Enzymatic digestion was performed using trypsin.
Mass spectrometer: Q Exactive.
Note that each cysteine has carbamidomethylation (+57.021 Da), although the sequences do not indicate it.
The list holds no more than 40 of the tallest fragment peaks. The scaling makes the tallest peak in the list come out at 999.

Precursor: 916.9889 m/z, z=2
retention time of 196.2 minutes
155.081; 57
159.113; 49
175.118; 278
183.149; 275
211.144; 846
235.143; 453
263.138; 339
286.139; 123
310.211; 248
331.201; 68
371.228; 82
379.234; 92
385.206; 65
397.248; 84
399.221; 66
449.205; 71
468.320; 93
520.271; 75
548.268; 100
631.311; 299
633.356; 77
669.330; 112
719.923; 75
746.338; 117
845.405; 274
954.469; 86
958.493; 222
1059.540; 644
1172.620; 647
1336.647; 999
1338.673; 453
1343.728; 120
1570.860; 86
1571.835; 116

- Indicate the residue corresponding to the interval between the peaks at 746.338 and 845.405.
  The gap amounts to 99.067; the matching residue is valine (V) at residue mass 99.068.

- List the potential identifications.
  YVLDGIITLVDAANAER (99%)

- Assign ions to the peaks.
  y1 at 175.118, y6 at 631.311, y7 at 746.338, y8 at 845.405, y9 at 958.493, y10 at 1059.540, y11 at 1172.620, b2 at 263.138, b5 at 548.268, a2 at 235.143, a5 at 520.271, LDG internal at 286.139, VLDG internal at 385.206, LDGI internal at 399.221